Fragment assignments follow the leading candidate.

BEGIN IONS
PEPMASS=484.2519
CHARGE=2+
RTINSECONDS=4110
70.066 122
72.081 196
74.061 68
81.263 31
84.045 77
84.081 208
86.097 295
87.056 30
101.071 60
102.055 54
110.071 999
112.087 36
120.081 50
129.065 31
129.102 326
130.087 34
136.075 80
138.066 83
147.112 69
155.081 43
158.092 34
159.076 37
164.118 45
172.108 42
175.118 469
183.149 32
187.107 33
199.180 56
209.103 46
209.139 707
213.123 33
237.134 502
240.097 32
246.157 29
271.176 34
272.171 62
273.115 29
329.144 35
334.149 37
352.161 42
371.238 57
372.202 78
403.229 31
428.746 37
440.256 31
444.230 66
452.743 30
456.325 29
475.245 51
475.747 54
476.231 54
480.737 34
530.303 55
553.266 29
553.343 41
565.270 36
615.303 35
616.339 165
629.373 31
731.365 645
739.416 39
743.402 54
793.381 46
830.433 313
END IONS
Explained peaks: [(175.118, "y1 +R"), (403.229, "y3 +LD"), (616.339, "y5 +NV"), (731.365, "y6 +D"), (830.433, "y7 +V"), (237.134, "b2 +HV"), (352.161, "b3 +D"), (565.270, "b5 +NV"), (793.381, "b7 +LD"), (158.092, "y1-17"), (273.115, "y2-17"), (334.149, "b3-18"), (209.139, "a2"), (475.245, "precursor-18(2+)"), (329.144, "int(VDN)"), (72.081, "imm. V"), (86.097, "imm. L/I"), (87.056, "imm. N"), (110.071, "imm. H"), (112.087, "imm. R-17"), (475.747, "precursor-18(2+) M+1")]
Possible identities:
  HVDNVLDR - 0.98
Modifications: none | Formula: C40H66N14O14 | Share of listed intensity explained: 65% | Bond coverage: 5 of 7 | Order taken from the database: N4-V5, L6-D7

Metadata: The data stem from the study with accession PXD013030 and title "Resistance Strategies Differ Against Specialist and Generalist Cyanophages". The protease here was trypsin. Which instrument and fragmentation? Q Exactive and HCD.